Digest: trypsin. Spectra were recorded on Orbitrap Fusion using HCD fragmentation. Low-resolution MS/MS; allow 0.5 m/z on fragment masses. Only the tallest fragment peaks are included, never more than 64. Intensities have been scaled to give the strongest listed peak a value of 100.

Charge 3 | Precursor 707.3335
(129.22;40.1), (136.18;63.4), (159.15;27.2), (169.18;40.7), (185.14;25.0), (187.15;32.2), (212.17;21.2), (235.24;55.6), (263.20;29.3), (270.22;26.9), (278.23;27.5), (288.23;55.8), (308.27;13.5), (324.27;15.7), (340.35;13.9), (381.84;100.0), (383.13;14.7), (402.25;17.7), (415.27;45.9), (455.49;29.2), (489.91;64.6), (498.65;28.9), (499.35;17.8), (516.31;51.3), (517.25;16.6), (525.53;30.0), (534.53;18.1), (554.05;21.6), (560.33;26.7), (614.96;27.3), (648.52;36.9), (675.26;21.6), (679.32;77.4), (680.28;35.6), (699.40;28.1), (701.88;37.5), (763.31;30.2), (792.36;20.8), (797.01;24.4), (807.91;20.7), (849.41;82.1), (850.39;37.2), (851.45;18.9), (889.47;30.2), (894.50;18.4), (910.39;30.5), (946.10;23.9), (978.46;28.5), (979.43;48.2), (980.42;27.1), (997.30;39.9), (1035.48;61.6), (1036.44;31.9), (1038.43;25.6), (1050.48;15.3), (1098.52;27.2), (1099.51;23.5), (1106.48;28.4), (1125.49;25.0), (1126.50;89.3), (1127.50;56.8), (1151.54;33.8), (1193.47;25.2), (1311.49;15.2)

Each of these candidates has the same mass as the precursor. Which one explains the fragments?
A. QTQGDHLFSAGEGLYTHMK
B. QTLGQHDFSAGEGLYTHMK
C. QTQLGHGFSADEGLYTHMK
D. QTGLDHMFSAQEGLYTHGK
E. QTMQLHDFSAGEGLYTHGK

The peptide is QTLGQHDFSAGEGLYTHMK (B). The counts of b and y ions that match are 14 for A, 16 for B, 12 for C, 3 for D and 4 for E.

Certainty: 99%
Interpreted peaks:
mz,ion
136.18,immonium Y
212.17,b2-H2O
278.23,y2
340.35,y5^2+
383.13,b4-NH3
415.27,y3
489.91,y8^2+
516.31,y4
517.25,y4 M+1
554.05,y10^2+
614.96,b17^3+
679.32,y5
680.28,y5 M+1
763.31,b7-NH3
792.36,y6
797.01,y14^2+
849.41,y7
850.39,y7 M+1
889.47,y16^2+
910.39,b8-NH3
946.10,y17^2+
978.46,y8
1035.48,y9
1036.44,y9 M+1
1106.48,y10
1125.49,b11-NH3
1193.47,y11